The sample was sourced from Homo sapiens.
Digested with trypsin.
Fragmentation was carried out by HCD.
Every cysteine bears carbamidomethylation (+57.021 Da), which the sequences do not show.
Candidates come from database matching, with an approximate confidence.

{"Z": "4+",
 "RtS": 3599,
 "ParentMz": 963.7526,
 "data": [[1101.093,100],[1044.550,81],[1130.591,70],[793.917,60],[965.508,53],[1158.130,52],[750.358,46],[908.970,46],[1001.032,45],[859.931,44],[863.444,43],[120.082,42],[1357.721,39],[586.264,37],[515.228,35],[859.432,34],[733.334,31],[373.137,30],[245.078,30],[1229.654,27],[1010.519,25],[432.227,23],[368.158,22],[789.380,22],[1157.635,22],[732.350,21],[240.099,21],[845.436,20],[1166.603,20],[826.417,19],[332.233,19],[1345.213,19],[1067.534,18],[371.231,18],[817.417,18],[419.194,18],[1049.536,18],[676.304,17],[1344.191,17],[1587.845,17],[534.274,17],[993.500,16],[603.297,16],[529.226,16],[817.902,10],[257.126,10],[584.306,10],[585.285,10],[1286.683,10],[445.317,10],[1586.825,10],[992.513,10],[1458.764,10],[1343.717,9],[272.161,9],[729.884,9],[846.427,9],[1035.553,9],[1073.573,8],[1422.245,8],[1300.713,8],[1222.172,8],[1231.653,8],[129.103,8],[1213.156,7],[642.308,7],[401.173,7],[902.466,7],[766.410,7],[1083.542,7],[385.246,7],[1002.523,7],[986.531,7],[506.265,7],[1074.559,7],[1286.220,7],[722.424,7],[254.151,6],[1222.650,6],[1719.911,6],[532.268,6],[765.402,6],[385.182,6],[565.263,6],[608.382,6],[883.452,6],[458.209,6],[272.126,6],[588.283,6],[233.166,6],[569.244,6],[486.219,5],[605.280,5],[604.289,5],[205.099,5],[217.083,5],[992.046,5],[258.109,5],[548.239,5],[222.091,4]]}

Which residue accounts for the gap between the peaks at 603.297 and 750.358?
Gap: 147.061 | Match: phenylalanine (F) | Residue mass: 147.068

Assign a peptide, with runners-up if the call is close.
- QQQFAFLFGVDEQLLSALVMGATGAVGSTYNYLGKK | near certain

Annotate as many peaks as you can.
| m/z | ion |
|---|---|
| 120.082 | imm. F |
| 129.103 | y1-H2O+ |
| 205.099 | int. FG |
| 217.083 | int. DE-CO |
| 240.099 | b2-NH3+ |
| 245.078 | int. DE |
| 254.151 | int. LSA-H2O |
| 257.126 | b2+ |
| 258.109 | int. EQ |
| 272.126 | int. GVD |
| 272.161 | int. LSA |
| 332.233 | y3+ |
| 368.158 | b3-NH3+ |
| 371.231 | int. SALV |
| 373.137 | int. DEQ |
| 385.182 | b3+ |
| 385.246 | int. LLSA |
| 419.194 | int. FGVD |
| 445.317 | y4+ |
| 486.219 | int. DEQL |
| 515.228 | b4-NH3+ |
| 585.285 | b5-H2O+ |
| 586.264 | b5-NH3+ |
| 603.297 | b5+ |
| 608.382 | y5+ |
| 722.424 | y6+ |
| 729.884 | y14++ |
| 732.350 | b6-H2O+ |
| 733.334 | b6-NH3+ |
| 750.358 | b6+ |
| 765.402 | y15++ |
| 793.917 | y16++ |
| 845.436 | b7-H2O+ |
| 846.427 | b7-NH3+ |
| 859.432 | y17++ |
| 859.931 | y17++ isotope |
| 863.444 | b7+ |
| 908.970 | y18++ |
| 965.508 | y19++ |
| 986.531 | y8+ |
| 992.513 | b8-H2O+ |
| 993.500 | b8-NH3+ |
| 1001.032 | y20++ |
| 1010.519 | b8+ |
| 1035.553 | y21-H2O++ |
| 1044.550 | y21++ |
| 1049.536 | b9-H2O+ |
| 1067.534 | b9+ |
| 1073.573 | y9+ |
| 1101.093 | y22++ |
| 1130.591 | y10+ |
| 1157.635 | y23++ |
| 1158.130 | y23++ isotope |
| 1166.603 | b10+ |
| 1213.156 | y24-NH3++ |
| 1229.654 | y11+ |
| 1300.713 | y12+ |
| 1343.717 | y26++ |
| 1357.721 | y13+ |
| 1458.764 | y14+ |
| 1586.825 | y16+ |

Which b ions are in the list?
b2, b3, b5, b6, b7, b8, b9 and b10.

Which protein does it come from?
N-acetylneuraminate lyase (NPL, Q9BXD5), residues 191 to 226.

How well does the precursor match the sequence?
Calculation gives m/z 963.7474, hence an error of +5.4 ppm.

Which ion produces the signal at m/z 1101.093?
That peak, m/z 1101.093, is y22++: the last 22 residues (LSALVMGATGAVGSTYNYLGKK), charge 2+.